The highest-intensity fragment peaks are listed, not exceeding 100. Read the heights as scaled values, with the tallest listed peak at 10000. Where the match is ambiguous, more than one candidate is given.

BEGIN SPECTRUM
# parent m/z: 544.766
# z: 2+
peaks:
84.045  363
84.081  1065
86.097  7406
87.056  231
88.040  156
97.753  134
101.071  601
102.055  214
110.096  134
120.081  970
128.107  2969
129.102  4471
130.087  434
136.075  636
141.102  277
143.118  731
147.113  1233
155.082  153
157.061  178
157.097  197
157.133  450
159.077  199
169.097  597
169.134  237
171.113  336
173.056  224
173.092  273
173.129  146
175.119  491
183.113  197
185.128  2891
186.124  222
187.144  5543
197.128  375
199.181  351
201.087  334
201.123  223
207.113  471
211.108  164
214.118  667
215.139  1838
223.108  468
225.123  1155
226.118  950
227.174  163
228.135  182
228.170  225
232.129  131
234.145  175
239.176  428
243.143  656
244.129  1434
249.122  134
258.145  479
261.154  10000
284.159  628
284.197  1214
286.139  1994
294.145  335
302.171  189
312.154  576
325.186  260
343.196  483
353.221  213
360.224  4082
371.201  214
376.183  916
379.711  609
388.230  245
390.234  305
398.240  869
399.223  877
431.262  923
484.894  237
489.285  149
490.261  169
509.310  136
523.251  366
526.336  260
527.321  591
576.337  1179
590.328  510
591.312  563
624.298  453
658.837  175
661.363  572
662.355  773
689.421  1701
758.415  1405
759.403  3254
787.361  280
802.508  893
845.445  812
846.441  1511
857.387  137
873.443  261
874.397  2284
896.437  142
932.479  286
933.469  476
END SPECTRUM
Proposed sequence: TLSYTFDNK - very high, 99%
Elemental formula: C49H73N11O17; Share of listed intensity explained: 46%; Bonds covered: 7 of 8; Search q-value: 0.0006; Observed mass: 1087.517 Da; Order taken from the database: T1-L2
Peak labels: 147.11 (y1), 261.15 (y2), 376.18 (y3), 523.25 (y4), 624.30 (y5), 787.36 (y6), 874.40 (y7), 215.14 (b2), 302.17 (b3), 129.10 (y1-H2O), 130.09 (y1-NH3), 243.14 (y2-H2O), 244.13 (y2-NH3), 197.13 (b2-H2O), 284.16 (b3-H2O), 187.14 (a2), 84.08 (imm K-NH3), 86.10 (imm L/I), 87.06 (imm N), 88.04 (imm D), 120.08 (imm F), 136.08 (imm Y)

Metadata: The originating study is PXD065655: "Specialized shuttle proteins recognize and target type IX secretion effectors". The sample was taken from Flavobacterium johnsoniae. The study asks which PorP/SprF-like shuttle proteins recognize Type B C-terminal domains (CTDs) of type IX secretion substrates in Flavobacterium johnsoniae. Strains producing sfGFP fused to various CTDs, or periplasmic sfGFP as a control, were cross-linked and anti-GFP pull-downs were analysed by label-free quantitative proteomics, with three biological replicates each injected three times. The digesting enzyme was trypsin. Source instrument: Q Exactive Plus. Fragments with a clear isotope pattern were recalculated as singly charged ions.